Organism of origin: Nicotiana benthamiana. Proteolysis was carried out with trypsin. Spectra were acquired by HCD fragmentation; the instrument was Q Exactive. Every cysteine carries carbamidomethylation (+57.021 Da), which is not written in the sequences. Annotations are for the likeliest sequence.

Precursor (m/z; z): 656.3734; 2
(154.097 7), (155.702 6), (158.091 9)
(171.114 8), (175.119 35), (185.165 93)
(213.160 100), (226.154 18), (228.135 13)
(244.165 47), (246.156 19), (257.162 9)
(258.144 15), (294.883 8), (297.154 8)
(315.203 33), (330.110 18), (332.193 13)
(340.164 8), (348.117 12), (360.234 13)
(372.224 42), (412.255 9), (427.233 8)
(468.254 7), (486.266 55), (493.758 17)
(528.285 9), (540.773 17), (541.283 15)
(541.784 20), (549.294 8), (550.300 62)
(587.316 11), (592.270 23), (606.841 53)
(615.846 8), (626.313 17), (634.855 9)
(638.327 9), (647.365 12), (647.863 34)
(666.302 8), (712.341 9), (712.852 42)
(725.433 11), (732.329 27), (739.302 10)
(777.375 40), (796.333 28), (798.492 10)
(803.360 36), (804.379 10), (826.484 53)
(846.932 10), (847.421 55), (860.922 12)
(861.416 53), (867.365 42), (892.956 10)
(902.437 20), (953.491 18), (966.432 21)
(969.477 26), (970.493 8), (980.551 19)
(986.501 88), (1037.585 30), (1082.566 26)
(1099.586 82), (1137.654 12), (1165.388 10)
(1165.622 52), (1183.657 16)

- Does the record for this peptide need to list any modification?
  Negative.

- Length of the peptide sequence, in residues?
  Peptide length = 13 residues.

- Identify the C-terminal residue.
  The residue is lysine (K).

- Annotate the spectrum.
    171.114 int. IG
  185.165 a2
  213.160 b2
  228.135 int. IGG
  257.162 y2-H2O
  258.144 y2-NH3
  332.193 y3
  340.164 int. PGGQ
  486.266 y5
  493.758 y10++
  541.283 y11-H2O++
  541.784 y11-NH3++
  550.300 y11++
  587.316 y6
  606.841 y12++
  647.365 precursor-H2O++
  647.863 precursor-NH3++
  725.433 b7
  826.484 b8
  969.477 y10-NH3
  980.551 b10
  986.501 y10
  1037.585 b11
  1082.566 y11-NH3
  1099.586 y11
  1165.622 b12

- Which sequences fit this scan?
  VLIGGRETPGGQK, 99%